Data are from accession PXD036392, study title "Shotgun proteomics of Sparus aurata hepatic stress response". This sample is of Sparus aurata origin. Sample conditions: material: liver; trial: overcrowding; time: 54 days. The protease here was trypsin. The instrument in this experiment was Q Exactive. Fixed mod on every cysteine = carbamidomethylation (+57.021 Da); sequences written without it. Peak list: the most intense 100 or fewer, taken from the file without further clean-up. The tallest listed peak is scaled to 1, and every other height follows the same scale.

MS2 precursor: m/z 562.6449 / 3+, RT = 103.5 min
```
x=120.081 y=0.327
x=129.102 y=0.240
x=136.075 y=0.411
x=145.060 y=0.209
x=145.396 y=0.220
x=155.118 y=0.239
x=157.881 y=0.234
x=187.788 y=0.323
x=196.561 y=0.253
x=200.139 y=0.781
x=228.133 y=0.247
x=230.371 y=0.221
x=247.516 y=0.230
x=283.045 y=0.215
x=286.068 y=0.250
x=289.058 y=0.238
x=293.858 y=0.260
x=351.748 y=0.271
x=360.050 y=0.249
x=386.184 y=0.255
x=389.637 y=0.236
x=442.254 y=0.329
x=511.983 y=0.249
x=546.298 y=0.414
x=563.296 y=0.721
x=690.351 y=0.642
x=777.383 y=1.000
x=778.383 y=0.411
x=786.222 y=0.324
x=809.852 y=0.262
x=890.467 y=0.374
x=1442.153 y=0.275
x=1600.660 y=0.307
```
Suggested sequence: NIAGEVVLISGSGSGIGR
Match probability: 0.90
PTMs: none | Error: +1.2 ppm | Share of listed intensity explained: 34% | Bond coverage: 5 of 17 | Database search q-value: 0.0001 | Source protein: Short chain dehydrogenase/reductase family 16C, member 5a (SDR16C5, A0A671UCR4) | Residues: 33-50 | Taxon: Sparus aurata | Stretches of unproven order: N1-I2, A3-L8, G11-S12, G13-R18
Peak identities: y6 at 546.30 | y8 at 690.35 | y9 at 777.38 | y10 at 890.47 | b2 at 228.13 | a2 at 200.14 | y9 iso1 at 778.38